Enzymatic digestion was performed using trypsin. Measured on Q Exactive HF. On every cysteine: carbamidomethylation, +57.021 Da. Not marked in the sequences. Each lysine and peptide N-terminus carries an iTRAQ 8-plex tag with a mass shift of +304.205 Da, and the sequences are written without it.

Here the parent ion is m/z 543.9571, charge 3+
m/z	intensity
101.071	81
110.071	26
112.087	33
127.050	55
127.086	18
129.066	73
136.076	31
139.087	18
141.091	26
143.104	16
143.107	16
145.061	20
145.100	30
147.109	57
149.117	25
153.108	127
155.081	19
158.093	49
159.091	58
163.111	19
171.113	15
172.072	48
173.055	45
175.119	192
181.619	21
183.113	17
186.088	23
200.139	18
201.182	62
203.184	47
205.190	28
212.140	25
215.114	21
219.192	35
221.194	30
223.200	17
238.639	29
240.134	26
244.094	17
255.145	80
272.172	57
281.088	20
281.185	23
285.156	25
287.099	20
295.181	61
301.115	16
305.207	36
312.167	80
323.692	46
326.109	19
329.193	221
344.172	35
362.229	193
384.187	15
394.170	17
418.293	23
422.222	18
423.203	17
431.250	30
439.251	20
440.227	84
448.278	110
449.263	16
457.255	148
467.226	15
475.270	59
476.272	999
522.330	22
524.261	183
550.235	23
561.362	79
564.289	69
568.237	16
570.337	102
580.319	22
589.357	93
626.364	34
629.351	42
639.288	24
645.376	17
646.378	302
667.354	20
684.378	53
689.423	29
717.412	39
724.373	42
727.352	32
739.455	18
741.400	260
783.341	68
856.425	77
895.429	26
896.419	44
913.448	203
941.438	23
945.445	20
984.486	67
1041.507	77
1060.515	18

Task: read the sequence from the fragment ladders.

Since the precursor at m/z 543.9571 has charge 3+, its neutral mass is 1628.849 Da.

y ladder (C-terminus first), start = water + proton (19.018):
y1 175.119: +156.101 = R
y2 272.172: +97.053 = P
y3 329.193: +57.021 = G
y4 457.255: +128.062 = Q
y5 570.337: +113.082 = L/I
y6 684.378: +114.041 = N
y7 741.400: +57.022 = G
y8 856.425: +115.025 = tentatively D
y9 913.448: +57.023 = G
y10 984.486: +71.038 = A
y11 1041.507: +57.021 = G
Interval from the last y ion to the full peptide (MH+): 588.35 = a gap consistent with F + H, or Q + R, after taking off the terminal +304.21

Stepping through the b ions from the N-terminus, beginning from a proton (1.007):
b1 362.229: +361.222 = G with the terminal +304.21
b2 476.272: +114.043 = N
b3 589.357: +113.085 = L/I
b4 646.378: +57.021 = G
b5 717.412: +71.034 = A

Combined: GNLGAG{115.025}GNLQGPR. These steps give only the mass of each gap. L = Leu or Ile.

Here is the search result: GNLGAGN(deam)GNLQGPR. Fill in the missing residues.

N(deam) accounts for the 115.025 gap (calc. 115.027).
Its calculated mass is 1628.854 Da, and the precursor gives 1628.849.

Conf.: almost certain
Peak identities:
476.272	b2
646.378	b4
741.400	y7
329.193	y3
913.448	y9
362.229	b1
175.119	y1
457.255	y4
448.278	a2
570.337	y5
589.357	b3
440.227	y4-NH3
101.071	immonium Q
312.167	y3-NH3
255.145	y2-NH3
561.362	a3
856.425	y8
1041.507	y11
129.066	int. GA
984.486	y10
272.172	y2
684.378	y6
158.093	y1-NH3
172.072	int. GN
173.055	int. GN(deam)
896.419	y9-NH3
629.351	b4-NH3
724.373	y7-NH3
717.412	b5
112.087	immonium R-NH3
689.423	a5
285.156	int. NLG
186.088	int. QG
667.354	y6-NH3
287.099	int. N(deam)GN
145.061	int. GN(deam)-CO
155.081	int. GP
127.086	int. GP-CO
244.094	int. AGN(deam)
301.115	int. GAGN(deam)
171.113	int. LG